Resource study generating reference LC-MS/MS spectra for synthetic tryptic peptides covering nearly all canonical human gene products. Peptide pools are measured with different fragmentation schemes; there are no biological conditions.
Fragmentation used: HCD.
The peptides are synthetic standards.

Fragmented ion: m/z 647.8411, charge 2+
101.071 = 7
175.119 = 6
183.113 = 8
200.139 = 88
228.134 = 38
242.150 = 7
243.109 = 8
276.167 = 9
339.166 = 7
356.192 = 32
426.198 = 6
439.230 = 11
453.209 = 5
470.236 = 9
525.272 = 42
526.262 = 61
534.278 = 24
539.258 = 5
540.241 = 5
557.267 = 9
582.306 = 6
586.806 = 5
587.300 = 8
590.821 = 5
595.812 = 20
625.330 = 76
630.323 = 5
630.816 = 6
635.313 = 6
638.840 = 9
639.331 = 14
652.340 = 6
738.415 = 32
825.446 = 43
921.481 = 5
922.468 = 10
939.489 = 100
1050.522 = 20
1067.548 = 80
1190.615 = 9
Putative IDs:
1) NLQNSIVSYTR - near certain, 99%
Molecular formula: C55H91N17O19 | Monoisotopic mass: 1293.6677 Da | Mass error: -0.1 ppm
Marked peaks:
- 101.071: imm(Q)
- 175.119: y1
- 200.139: a2
- 228.134: b2
- 242.150: internal-LQ
- 243.109: internal-QN
- 276.167: y2
- 339.166: b3-NH3
- 356.192: b3
- 439.230: y3
- 453.209: b4-NH3
- 470.236: b4
- 525.272: y9-H2O++
- 526.262: y4
- 534.278: y9++
- 539.258: b5-H2O
- 540.241: b5-NH3
- 557.267: b5
- 582.306: y10-NH3++
- 590.821: y10++
- 625.330: y5
- 638.840: p-H2O++
- 639.331: p-NH3++
- 652.340: b6-H2O
- 738.415: y6
- 825.446: y7
- 921.481: y8-H2O
- 922.468: y8-NH3
- 939.489: y8
- 1050.522: y9-NH3
- 1067.548: y9